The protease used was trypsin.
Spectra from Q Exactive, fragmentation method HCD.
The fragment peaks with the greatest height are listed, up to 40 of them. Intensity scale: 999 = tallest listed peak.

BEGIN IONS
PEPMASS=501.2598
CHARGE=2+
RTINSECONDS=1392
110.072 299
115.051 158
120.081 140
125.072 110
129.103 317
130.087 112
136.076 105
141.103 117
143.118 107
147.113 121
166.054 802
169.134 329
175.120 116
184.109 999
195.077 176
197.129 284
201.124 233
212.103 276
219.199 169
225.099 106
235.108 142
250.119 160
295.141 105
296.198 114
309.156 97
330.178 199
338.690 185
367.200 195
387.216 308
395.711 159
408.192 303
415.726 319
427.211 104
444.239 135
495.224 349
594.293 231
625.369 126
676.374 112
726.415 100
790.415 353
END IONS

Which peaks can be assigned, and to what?
166.054 = y1 | 169.134 = int. PV-CO | 184.109 = a2 | 195.077 = b2-NH3 | 197.129 = int. PV | 212.103 = b2 | 296.198 = int. PVV | 309.156 = b3 | 330.178 = int. SK[GG] | 395.711 = y6++ | 408.192 = y2 | 444.239 = y7++ | 495.224 = y3 | 594.293 = y4 | 625.369 = int. PVVSK[GG] | 726.415 = y6-CH4SO | 790.415 = y6

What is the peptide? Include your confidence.
1. NPPVVSK[GG]M[Oxidation] | 0.99

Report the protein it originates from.
Bifunctional epoxide hydrolase 2 (EPHX2, P34913), residues 548 to 555.

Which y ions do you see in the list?
y1, y2, y3, y4, y6 and y7.

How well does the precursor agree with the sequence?
Referenced to the computed m/z of 501.2579, the error is +3.9 ppm.